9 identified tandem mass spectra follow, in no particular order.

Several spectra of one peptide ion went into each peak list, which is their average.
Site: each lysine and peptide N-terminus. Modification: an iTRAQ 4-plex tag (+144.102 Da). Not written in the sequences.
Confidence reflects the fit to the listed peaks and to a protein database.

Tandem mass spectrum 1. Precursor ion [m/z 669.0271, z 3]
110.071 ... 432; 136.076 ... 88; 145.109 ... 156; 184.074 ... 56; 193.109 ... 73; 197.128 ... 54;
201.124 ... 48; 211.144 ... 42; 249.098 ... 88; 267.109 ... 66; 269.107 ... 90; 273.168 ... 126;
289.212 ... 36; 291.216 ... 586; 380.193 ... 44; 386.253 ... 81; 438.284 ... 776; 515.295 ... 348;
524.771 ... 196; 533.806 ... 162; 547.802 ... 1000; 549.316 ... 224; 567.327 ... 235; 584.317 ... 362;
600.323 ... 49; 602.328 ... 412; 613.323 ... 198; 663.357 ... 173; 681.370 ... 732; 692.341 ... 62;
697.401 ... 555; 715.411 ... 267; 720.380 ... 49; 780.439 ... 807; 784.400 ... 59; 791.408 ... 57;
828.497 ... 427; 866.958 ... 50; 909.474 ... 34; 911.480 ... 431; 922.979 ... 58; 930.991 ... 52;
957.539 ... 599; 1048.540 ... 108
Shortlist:
1. QLESILEHMVNEFK (99%)
Fragment assignments: 110.07 -> immonium H, 145.11 -> whole tag, 201.12 -> int. SI, 249.10 -> int. EH-H2O, 267.11 -> int. EH, 269.11 -> int. HM, 273.17 -> b1, 291.22 -> y1, 380.19 -> int. LEH, 386.25 -> b2, 438.28 -> y2, 515.30 -> b3, 524.77 -> y7++, 547.80 -> b8++, 549.32 -> y3-H2O, 567.33 -> y3, 584.32 -> b4-H2O, 602.33 -> b4, 613.32 -> b9++, 663.36 -> p-NH3+++, 681.37 -> y4, 697.40 -> b5-H2O, 715.41 -> b5, 780.44 -> y5, 784.40 -> b12++, 828.50 -> b6, 866.96 -> y13++, 911.48 -> y6, 957.54 -> b7, 1048.54 -> y7

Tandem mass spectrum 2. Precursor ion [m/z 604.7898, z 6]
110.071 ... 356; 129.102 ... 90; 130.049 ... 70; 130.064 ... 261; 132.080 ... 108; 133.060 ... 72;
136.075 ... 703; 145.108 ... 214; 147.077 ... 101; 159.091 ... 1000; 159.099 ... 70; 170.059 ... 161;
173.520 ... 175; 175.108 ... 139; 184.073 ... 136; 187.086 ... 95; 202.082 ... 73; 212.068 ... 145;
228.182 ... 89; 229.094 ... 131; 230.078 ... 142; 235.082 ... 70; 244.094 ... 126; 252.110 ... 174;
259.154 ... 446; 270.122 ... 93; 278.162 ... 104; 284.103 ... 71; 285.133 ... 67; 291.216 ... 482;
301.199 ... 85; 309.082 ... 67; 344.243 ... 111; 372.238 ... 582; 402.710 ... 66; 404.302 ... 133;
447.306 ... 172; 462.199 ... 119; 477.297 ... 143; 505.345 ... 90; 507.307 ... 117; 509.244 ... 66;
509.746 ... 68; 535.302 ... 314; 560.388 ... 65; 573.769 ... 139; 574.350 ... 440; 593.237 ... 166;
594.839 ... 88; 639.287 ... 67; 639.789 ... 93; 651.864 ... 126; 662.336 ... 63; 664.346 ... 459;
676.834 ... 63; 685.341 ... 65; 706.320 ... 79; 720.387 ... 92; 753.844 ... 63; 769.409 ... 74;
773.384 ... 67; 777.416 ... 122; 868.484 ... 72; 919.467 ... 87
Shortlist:
1. NIYEWNDNNNNNHFHNHNNNNKPWK (99%)
Fragment assignments: 110.07 -> immonium H, 136.08 -> immonium Y, 145.11 -> whole tag, 159.09 -> immonium W, 202.08 -> int. ND-CO, 229.09 -> int. NN, 230.08 -> int. ND, 252.11 -> int. NH, 259.15 -> b1, 285.13 -> int. HF, 291.22 -> y1, 344.24 -> a2, 372.24 -> b2, 477.30 -> y2, 507.31 -> a3, 535.30 -> b3, 574.35 -> y3, 593.24 -> int. YEWN, 594.84 -> y7++, 651.86 -> y8++, 664.35 -> b4, 720.39 -> y9++, 777.42 -> y10++

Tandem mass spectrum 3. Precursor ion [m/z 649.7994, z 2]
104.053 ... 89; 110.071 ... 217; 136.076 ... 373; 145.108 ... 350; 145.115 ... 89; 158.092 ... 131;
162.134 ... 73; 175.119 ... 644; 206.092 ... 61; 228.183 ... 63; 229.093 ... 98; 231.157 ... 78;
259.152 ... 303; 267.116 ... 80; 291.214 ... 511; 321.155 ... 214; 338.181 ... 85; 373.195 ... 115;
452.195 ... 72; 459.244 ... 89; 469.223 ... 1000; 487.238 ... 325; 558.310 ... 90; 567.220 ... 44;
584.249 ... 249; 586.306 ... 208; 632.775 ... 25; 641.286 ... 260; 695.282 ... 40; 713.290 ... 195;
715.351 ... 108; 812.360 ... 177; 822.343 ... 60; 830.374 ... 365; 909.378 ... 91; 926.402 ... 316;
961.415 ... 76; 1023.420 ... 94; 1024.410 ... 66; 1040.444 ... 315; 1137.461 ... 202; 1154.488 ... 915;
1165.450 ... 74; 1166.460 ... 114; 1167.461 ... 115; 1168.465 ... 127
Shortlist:
1. NNNVEDMYR (99%)
Fragment assignments: 104.05 -> immonium M, 136.08 -> immonium Y, 145.11 -> whole tag, 158.09 -> y1-NH3, 175.12 -> y1, 229.09 -> int. NN, 231.16 -> a1, 259.15 -> b1, 321.16 -> y2-NH3, 338.18 -> y2, 373.20 -> b2, 452.20 -> y3-NH3, 459.24 -> a3, 469.22 -> y3, 487.24 -> b3, 558.31 -> a4, 567.22 -> y4-NH3, 584.25 -> y4, 586.31 -> b4, 641.29 -> p-NH3++, 695.28 -> y5-H2O, 713.29 -> y5, 715.35 -> b5, 812.36 -> y6, 830.37 -> b6, 909.38 -> y7-NH3, 926.40 -> y7, 961.42 -> b7, 1023.42 -> y8-NH3, 1024.41 -> y8-NH3 13C, 1040.44 -> y8

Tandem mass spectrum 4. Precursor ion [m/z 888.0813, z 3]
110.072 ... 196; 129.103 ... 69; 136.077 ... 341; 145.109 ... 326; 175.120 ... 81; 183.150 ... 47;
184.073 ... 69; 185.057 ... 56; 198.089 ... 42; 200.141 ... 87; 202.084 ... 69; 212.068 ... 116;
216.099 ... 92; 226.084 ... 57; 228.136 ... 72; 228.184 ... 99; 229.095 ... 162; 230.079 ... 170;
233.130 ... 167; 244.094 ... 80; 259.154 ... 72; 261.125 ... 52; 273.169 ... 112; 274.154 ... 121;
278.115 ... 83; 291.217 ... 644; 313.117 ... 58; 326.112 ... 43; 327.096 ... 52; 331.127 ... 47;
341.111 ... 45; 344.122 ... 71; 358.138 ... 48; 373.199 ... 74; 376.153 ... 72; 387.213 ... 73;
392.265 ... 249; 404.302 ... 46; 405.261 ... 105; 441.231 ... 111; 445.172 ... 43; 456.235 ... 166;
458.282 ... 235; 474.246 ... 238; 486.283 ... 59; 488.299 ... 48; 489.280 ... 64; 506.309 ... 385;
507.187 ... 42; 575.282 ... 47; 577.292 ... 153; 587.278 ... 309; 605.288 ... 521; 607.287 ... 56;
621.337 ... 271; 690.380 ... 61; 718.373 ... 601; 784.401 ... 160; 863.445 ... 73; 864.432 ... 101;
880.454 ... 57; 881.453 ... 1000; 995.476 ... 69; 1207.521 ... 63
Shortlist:
1. QNSMIYNNDSQDNIPYDNTK (99%)
Fragment assignments: 136.08 -> immonium Y, 145.11 -> whole tag, 184.07 -> int. NS-H2O, 198.09 -> int. SQ-H2O, 200.14 -> int. NI-CO, 202.08 -> int. NS, 216.10 -> int. SQ, 228.14 -> int. NI, 229.10 -> int. NN, 230.08 -> int. ND, 233.13 -> int. PY-CO, 244.09 -> int. QD, 261.13 -> int. PY, 273.17 -> b1, 278.12 -> int. YN, 291.22 -> y1, 313.12 -> int. DSQ-H2O, 331.13 -> int. DSQ, 344.12 -> int. NND, 358.14 -> int. QDN, 376.15 -> int. PYD, 387.21 -> b2, 392.27 -> y2, 441.23 -> y6++, 445.17 -> int. NDSQ, 456.24 -> b3-H2O, 474.25 -> b3, 488.30 -> y3-H2O, 489.28 -> y3-NH3, 506.31 -> y3, 507.19 -> int. YNND, 577.29 -> a4, 587.28 -> b4-H2O, 605.29 -> b4, 621.34 -> y4, 690.38 -> a5, 718.37 -> b5, 784.40 -> y5, 995.48 -> b7, 1207.52 -> b9-NH3

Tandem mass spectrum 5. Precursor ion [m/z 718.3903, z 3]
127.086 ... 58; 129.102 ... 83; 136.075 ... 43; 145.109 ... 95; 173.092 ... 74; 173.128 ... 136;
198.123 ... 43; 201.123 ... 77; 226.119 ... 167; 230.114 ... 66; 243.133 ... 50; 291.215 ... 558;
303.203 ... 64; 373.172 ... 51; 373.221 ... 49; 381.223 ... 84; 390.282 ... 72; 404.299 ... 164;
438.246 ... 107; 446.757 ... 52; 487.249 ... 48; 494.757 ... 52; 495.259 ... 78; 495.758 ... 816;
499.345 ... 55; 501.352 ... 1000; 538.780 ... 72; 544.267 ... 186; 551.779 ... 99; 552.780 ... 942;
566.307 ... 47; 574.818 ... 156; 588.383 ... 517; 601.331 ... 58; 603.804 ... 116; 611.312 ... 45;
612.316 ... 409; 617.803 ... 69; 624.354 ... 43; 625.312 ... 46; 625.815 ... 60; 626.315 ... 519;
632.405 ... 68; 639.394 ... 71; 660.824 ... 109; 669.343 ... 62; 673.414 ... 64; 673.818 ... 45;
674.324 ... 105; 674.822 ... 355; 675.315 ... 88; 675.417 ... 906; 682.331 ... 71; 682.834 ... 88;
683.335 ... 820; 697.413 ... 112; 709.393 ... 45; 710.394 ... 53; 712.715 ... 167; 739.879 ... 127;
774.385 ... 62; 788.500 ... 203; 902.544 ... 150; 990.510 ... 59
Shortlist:
1. SKQENDNFNISSPLK (99%)
Fragment assignments: 145.11 -> whole tag, 173.13 -> int. IS-CO, 201.12 -> int. IS, 291.22 -> y1, 381.22 -> b4++, 404.30 -> y2, 438.25 -> b5++, 487.25 -> b6-NH3++, 495.76 -> b6++, 501.35 -> y3, 544.27 -> b7-NH3++, 552.78 -> b7++, 588.38 -> y4, 617.80 -> b8-NH3++, 626.32 -> b8++, 674.32 -> b9-H2O++, 674.82 -> b9-NH3++, 675.32 -> b9-NH3++ 13C, 675.42 -> y5, 683.34 -> b9++, 712.72 -> p-NH3+++, 739.88 -> b10++, 774.39 -> b11-H2O++, 788.50 -> y6, 902.54 -> y7, 990.51 -> b6

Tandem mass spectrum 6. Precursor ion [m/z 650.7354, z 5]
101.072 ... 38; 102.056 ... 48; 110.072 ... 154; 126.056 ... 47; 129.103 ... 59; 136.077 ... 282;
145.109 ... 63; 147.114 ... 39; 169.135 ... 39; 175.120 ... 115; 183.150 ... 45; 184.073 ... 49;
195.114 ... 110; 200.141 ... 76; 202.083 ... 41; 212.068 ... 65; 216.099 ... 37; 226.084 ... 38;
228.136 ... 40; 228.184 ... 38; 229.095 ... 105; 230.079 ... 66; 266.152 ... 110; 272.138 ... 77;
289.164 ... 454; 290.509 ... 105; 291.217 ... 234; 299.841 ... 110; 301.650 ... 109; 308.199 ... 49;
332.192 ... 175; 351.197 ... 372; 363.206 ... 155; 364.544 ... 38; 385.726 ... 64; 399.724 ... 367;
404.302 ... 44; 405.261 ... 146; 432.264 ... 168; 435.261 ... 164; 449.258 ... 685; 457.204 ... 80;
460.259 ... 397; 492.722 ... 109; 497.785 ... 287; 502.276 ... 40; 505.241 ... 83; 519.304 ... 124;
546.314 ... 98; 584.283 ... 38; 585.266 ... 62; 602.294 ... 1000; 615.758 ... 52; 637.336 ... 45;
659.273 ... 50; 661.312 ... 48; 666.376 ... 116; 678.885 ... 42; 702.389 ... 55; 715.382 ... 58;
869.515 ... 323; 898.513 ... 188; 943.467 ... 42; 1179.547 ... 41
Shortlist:
1. RGTQNPVPPPPAPPLTNNQGENNIPTDNR (90%)
Fragment assignments: 101.07 -> immonium Q, 102.06 -> immonium E, 145.11 -> whole tag, 175.12 -> y1, 195.11 -> int. PP, 200.14 -> int. NI-CO, 202.08 -> int. DN-CO, 216.10 -> int. TN, 228.14 -> int. NI, 229.10 -> int. NN, 230.08 -> int. DN, 266.15 -> int. PPA, 272.14 -> y2-NH3, 289.16 -> y2, 301.65 -> y5++, 308.20 -> int. PPL, 351.20 -> b5++, 363.21 -> int. PPPA, 399.72 -> b6++, 449.26 -> b7++, 460.26 -> int. PPPPA, 497.79 -> b8++, 505.24 -> y4, 546.31 -> b9++, 584.28 -> y5-H2O, 585.27 -> y5-NH3, 602.29 -> y5, 637.34 -> int. PPLTNN, 678.89 -> b12++, 715.38 -> y6, 943.47 -> y8

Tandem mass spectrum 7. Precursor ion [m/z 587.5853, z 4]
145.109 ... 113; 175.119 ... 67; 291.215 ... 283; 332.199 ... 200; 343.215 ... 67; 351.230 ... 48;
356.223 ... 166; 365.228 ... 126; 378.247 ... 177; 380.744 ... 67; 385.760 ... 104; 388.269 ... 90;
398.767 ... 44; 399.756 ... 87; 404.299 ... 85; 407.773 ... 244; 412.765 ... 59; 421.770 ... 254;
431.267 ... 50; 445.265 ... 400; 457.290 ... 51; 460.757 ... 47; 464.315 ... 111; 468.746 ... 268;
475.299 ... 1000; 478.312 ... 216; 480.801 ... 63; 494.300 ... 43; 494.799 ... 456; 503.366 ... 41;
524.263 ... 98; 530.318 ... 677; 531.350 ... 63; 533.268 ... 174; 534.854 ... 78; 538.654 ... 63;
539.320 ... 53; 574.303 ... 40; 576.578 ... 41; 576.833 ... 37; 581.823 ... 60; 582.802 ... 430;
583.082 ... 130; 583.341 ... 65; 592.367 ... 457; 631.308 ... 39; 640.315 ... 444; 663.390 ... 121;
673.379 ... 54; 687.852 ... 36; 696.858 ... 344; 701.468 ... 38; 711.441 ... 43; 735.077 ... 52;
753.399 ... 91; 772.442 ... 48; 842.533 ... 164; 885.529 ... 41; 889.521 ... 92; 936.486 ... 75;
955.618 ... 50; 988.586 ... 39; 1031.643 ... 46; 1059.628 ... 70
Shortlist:
1. NKPTLILDVEGTDSKER (99%)
Fragment assignments: 145.11 -> whole tag, 175.12 -> y1, 332.20 -> y4++, 356.22 -> b4-H2O++, 365.23 -> b4++, 412.77 -> b5-H2O++, 421.77 -> b5++, 468.75 -> y7++, 478.31 -> b6++, 524.26 -> y8-H2O++, 531.35 -> b2, 533.27 -> y8++, 534.85 -> b7++, 582.80 -> y9++, 583.08 -> p-H2O++++, 583.34 -> p-H2O++++ 13C, 592.37 -> b8++, 631.31 -> y10-H2O++, 640.32 -> y10++, 663.39 -> y4, 687.85 -> y11-H2O++, 696.86 -> y11++, 711.44 -> b4-H2O, 753.40 -> y12++, 842.53 -> b5, 936.49 -> y7, 955.62 -> b6

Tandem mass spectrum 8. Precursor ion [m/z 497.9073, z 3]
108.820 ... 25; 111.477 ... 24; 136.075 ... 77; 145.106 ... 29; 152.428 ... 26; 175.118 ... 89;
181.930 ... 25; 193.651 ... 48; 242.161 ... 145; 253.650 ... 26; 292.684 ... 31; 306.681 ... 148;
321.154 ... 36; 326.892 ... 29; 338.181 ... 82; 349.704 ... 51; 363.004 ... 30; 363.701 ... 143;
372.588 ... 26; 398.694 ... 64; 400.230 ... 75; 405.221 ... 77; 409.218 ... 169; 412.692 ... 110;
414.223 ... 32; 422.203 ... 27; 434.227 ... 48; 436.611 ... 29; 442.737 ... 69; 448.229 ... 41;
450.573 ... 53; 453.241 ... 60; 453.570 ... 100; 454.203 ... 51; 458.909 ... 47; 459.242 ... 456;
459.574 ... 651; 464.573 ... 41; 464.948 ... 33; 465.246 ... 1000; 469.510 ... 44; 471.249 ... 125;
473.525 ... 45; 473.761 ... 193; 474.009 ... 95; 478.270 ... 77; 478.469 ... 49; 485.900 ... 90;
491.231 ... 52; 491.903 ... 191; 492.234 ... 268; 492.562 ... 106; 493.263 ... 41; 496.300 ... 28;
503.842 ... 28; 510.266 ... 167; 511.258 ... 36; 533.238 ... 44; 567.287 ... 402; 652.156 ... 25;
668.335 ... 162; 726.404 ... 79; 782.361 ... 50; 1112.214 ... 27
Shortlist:
1. RIS[+79.9663]ENTGTAYR (99%)
Fragment assignments: 136.08 -> immonium Y, 145.11 -> whole tag, 175.12 -> y1, 242.16 -> b3-H3PO4++, 306.68 -> b4-H3PO4++, 321.15 -> y2-NH3, 338.18 -> y2, 363.70 -> b5-H3PO4++, 409.22 -> y3, 412.69 -> b5++, 414.22 -> b6-H3PO4++, 442.74 -> b7-H3PO4++, 465.25 -> p-H3PO4+++, 491.90 -> p-H2O+++, 492.23 -> p-NH3+++, 492.56 -> p-NH3+++ 13C, 493.26 -> b8-H3PO4++, 510.27 -> y4, 567.29 -> y5, 668.34 -> y6, 726.40 -> b5-H3PO4

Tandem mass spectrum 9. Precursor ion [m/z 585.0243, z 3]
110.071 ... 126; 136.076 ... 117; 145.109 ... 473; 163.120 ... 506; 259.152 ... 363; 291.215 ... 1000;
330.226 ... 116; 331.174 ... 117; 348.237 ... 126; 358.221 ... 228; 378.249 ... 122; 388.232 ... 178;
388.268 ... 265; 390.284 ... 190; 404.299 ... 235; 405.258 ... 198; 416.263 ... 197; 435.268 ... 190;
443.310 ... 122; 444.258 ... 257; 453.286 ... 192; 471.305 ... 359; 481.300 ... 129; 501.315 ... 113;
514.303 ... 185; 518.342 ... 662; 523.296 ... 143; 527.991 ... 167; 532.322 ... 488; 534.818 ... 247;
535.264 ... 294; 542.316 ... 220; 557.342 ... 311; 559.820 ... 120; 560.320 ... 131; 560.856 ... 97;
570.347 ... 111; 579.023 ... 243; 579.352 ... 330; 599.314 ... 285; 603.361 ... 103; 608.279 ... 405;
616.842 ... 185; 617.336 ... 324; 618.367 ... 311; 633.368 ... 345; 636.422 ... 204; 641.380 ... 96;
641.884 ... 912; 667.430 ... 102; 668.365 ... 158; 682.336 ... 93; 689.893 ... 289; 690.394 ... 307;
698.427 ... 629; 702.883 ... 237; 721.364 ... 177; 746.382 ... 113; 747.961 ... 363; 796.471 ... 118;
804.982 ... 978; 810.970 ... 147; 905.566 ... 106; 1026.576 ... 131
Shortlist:
1. NVILTYKDNLK (99%)
Fragment assignments: 136.08 -> immonium Y, 145.11 -> whole tag, 259.15 -> b1, 291.22 -> y1, 330.23 -> a2, 358.22 -> b2, 388.23 -> int. KD, 404.30 -> y2, 443.31 -> a3, 453.29 -> y5++, 471.31 -> b3, 501.32 -> y3-NH3, 518.34 -> y3, 534.82 -> y6++, 560.86 -> b7++, 579.02 -> p-H2O+++, 579.35 -> p-NH3+++, 618.37 -> b8++, 633.37 -> y4, 641.88 -> y8++, 667.43 -> b5-H2O, 698.43 -> y9++, 747.96 -> y10++, 905.57 -> y5

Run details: This one is from Plasmodium falciparum. Fragment ions were generated by HCD.